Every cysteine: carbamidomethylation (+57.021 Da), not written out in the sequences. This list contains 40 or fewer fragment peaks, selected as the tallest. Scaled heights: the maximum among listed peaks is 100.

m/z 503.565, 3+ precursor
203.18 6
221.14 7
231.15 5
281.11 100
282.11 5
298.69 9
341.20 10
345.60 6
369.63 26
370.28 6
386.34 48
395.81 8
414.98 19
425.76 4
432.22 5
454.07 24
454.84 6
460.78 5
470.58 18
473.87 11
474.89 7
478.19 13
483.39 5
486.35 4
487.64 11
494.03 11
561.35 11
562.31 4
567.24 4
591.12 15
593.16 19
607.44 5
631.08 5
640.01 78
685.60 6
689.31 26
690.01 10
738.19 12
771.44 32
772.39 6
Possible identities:
1. MVKS[Phospho]PDPLEEQR | 90%
Explained intensity: 63% | Cleavages seen: 5 of 11 | Residues whose order the peaks leave open: K3-D6, P7-L8, E10-R12
What each peak is: 432.22 [y3] | 561.35 [y4] | 281.11 [y4++] | 771.44 [y6] | 386.34 [y6++] | 640.01 [y10++] | 689.31 [y11++] | 231.15 [b2] | 738.19 [b6] | 591.12 [y10-H3PO4++] | 341.20 [b3-H2O] | 425.76 [b8-H3PO4++] | 203.18 [a2] | 369.63 [b6++ or b7-H3PO4++] | 562.31 [y4 iso1] | 772.39 [y6 iso1]

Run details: The sample was obtained from Arabidopsis thaliana. Sample details: material: guard cell protoplasts; extract: phosphopeptides (HAMMOC enrichment). Cleaved with trypsin. Which instrument? LTQ Orbitrap. Fragment m/z values are accurate only to about 0.5.